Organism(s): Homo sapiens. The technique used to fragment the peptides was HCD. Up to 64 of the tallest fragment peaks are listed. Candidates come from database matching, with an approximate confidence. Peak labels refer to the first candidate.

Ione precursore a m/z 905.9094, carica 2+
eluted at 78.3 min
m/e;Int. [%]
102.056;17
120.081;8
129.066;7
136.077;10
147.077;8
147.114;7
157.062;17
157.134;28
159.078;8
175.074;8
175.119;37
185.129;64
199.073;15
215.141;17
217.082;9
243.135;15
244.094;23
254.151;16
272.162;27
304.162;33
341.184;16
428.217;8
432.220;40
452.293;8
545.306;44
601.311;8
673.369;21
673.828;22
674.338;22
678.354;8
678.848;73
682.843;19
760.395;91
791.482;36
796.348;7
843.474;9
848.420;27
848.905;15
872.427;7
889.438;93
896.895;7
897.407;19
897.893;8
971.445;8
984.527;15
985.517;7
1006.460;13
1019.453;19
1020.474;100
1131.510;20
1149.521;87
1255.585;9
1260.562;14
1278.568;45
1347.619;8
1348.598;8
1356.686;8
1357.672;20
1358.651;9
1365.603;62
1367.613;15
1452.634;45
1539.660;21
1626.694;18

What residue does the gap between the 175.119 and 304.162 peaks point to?
The two peaks differ by 129.043; this matches glutamate (E), residue mass 129.043.

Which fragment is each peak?
y1 +R at 175.119, y2 +E at 304.162, y3 +Q at 432.220, y4 +L at 545.306, y5 +Q at 673.369, y6 +S at 760.395, y7 +E at 889.438, y8 +M at 1020.474, y9 +E at 1149.521, y10 +E at 1278.568, y11 +S at 1365.603, y12 +S at 1452.634, y13 +S at 1539.660, y14 +S at 1626.694, b2 +LA at 185.129, b3 +S at 272.162, y9-H2O at 1131.510, y10-H2O at 1260.562, b3-H2O at 254.151, b4-H2O at 341.184, b5-H2O at 428.217, a2 at 157.134, parent-NH3(2+) at 897.407, internal-SS-CO at 147.077, internal-SS-H2O at 157.062, internal-AS at 159.078, internal-SS at 175.074, internal-SE-H2O at 199.073, internal-SE at 217.082, imm. E at 102.056

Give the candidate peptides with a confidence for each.
LASSSSEEMESQLQER [high]

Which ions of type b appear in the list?
b2 and b3.

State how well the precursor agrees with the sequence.
Taking 905.9098 as the calculated m/z, the error equals -0.5 ppm.

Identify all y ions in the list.
y1, y2, y3, y4, y5, y6, y7, y8, y9, y10, y11, y12, y13 and y14.